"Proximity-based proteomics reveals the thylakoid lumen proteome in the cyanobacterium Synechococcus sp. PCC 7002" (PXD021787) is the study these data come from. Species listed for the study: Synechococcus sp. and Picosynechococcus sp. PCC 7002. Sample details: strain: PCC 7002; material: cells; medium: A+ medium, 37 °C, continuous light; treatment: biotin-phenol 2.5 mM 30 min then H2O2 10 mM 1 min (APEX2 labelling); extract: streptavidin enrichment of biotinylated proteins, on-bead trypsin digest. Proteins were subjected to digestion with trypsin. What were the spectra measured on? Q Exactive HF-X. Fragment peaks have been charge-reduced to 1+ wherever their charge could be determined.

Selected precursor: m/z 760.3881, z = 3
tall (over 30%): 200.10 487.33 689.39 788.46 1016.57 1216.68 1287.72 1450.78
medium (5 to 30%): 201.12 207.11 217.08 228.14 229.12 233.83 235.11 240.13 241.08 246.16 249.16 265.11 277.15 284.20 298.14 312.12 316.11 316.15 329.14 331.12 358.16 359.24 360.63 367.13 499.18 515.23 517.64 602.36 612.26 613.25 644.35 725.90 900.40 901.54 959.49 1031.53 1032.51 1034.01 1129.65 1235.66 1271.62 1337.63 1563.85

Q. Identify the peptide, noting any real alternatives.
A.
1. AQEGSENLYASIDLVSDKIAR: 99%

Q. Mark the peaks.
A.
200.10 b2
201.12 SI internal
207.11 YA-CO internal
217.08 SE internal
235.11 YA internal
246.16 y2
249.16 LY-CO internal
277.15 LY internal
298.14 SID-H2O internal
312.12 b3-NH3
316.15 SID internal
329.14 b3
331.12 SEN internal
359.24 y3
487.33 y4
602.36 y5
644.35 y12 2+
689.39 y6
725.90 y13 2+
788.46 y7
901.54 y8
1016.57 y9
1031.53 y19-H2O 2+
1129.65 y10
1216.68 y11
1287.72 y12
1450.78 y13
1563.85 y14

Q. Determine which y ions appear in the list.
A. y2, y3, y4, y5, y6, y7, y8, y9, y10, y11, y12, y13 and y14.

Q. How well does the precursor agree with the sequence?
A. By calculation the m/z is 760.3886, which means an error of -0.7 ppm.

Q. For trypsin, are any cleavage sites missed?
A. 1; cleavage was missed after K18.

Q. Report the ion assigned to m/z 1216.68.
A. Peak m/z 1216.68 -> y11: the last 11 residues (SIDLVSDKIAR), charge 1+.